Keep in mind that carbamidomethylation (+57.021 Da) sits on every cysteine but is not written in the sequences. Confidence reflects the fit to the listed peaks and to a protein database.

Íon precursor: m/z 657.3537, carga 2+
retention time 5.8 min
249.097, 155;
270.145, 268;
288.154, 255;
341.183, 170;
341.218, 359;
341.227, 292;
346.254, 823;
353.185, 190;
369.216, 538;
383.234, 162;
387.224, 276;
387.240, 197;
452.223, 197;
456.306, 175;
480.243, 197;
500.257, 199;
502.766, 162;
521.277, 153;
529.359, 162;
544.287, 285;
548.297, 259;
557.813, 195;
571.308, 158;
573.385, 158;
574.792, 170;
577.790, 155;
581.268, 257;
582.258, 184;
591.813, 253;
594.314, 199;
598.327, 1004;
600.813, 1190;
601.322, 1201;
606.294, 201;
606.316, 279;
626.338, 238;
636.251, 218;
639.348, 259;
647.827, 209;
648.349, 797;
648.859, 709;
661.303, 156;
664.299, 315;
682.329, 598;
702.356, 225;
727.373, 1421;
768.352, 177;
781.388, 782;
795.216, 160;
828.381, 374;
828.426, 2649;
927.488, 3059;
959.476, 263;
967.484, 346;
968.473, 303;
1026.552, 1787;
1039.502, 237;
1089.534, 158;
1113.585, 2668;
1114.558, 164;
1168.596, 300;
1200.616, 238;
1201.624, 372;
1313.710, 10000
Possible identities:
1. LSSVVTEHDAKK | 99%
Modified residues: none | Chemical formula: C56H96N16O20 | Theoretical neutral mass: 1312.6987 Da | Precursor error: -4.4 ppm | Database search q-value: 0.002 | Neutral mass: 1312.693 Da | Stretches of unproven order: H8-D9
Matched peaks:
249.097, 155 = unknown;
270.145, 268 = b3-18;
288.154, 255 = b3;
341.183, 170 = unknown;
341.218, 359 = unknown;
341.227, 292 = unknown;
346.254, 823 = unknown;
353.185, 190 = unknown;
369.216, 538 = b4-18;
383.234, 162 = unknown;
387.224, 276 = b4;
387.240, 197 = unknown;
452.223, 197 = internal HDAK;
456.306, 175 = unknown;
480.243, 197 = unknown;
500.257, 199 = unknown;
502.766, 162 = unknown;
521.277, 153 = unknown;
529.359, 162 = unknown;
544.287, 285 = unknown;
548.297, 259 = y10-18^2;
557.813, 195 = unknown;
571.308, 158 = unknown;
573.385, 158 = unknown;
574.792, 170 = unknown;
577.790, 155 = unknown;
581.268, 257 = unknown;
582.258, 184 = unknown;
591.813, 253 = y11-18^2;
594.314, 199 = unknown;
598.327, 1004 = y5;
600.813, 1190 = y11^2;
601.322, 1201 = unknown;
606.294, 201 = unknown;
606.316, 279 = unknown;
626.338, 238 = unknown;
636.251, 218 = unknown;
639.348, 259 = unknown;
647.827, 209 = unknown;
648.349, 797 = precursor-18^2;
648.859, 709 = unknown;
661.303, 156 = unknown;
664.299, 315 = unknown;
682.329, 598 = unknown;
702.356, 225 = unknown;
727.373, 1421 = y6;
768.352, 177 = unknown;
781.388, 782 = unknown;
795.216, 160 = unknown;
828.381, 374 = unknown;
828.426, 2649 = y7;
927.488, 3059 = y8;
959.476, 263 = unknown;
967.484, 346 = unknown;
968.473, 303 = b9;
1026.552, 1787 = y9;
1039.502, 237 = b10;
1089.534, 158 = unknown;
1113.585, 2668 = y10;
1114.558, 164 = unknown;
1168.596, 300 = unknown;
1200.616, 238 = y11;
1201.624, 372 = unknown;
1313.710, 10000 = precursor

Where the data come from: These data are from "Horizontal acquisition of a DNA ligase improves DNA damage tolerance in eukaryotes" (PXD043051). Species of origin: Adineta vaga. Recorded for this sample: material: whole animal soluble protein extract. The peptides result from digestion with trypsin. Mass spectrometer: timsTOF Pro.